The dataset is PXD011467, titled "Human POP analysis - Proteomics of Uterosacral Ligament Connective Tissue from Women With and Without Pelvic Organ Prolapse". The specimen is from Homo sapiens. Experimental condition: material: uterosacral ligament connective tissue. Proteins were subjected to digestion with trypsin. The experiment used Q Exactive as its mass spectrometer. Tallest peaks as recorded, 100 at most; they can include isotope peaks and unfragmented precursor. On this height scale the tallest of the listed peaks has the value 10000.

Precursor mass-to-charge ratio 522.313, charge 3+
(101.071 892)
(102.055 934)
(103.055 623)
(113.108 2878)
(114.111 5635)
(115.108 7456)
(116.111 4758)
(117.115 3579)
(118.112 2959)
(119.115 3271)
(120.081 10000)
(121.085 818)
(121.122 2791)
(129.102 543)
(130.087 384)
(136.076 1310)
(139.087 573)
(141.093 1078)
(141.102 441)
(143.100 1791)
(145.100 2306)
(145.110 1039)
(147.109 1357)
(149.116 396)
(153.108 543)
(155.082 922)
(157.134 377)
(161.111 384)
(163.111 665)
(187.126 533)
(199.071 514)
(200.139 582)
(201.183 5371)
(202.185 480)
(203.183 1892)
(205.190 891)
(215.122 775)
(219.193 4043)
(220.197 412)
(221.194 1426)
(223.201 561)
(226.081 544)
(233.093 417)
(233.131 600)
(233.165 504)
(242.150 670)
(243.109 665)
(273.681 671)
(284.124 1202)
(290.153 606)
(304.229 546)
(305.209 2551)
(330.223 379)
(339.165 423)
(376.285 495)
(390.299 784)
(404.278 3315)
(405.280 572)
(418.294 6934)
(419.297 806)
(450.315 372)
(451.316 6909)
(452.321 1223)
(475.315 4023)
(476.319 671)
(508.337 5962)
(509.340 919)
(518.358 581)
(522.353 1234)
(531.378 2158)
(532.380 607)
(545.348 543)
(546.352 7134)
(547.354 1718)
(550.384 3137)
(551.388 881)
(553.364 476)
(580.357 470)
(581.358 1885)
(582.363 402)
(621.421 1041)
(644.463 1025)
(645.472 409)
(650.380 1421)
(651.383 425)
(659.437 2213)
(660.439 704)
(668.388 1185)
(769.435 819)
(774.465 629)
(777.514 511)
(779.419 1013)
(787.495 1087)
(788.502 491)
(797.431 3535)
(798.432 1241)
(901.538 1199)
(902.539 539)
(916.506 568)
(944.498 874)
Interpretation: (itraq8)-LYSEFLGK(itraq8)
Reliability: almost certain
Intensity explained: 47%
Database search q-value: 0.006
Measured neutral mass: 1563.917 Da
Peaks accounted for:
mz,ion
102.06,immonium E
113.11,reporter ion
114.11,reporter ion
115.11,reporter ion
116.11,reporter ion
117.12,reporter ion
118.11,reporter ion
119.12,reporter ion
121.12,reporter ion
136.08,immonium Y
305.21,intact tag
390.30,a1
418.29,b1
419.30,b1 isotope
451.32,y1
452.32,y1 isotope
508.34,y2
509.34,y2 isotope
553.36,a2
581.36,b2
582.36,b2 isotope
621.42,y3
650.38,b3-H2O
651.38,b3-H2O isotope
668.39,b3
769.44,a4
779.42,b4-H2O
797.43,b4
798.43,b4 isotope
916.51,a5
944.50,b5
Looks chimeric with: (itraq8)-VAALQNLVK(itraq8) (3+), giving b2 475.32, b3 546.35, y2 550.38, b4 659.44, y4 777.51, b5 787.50, b6 901.54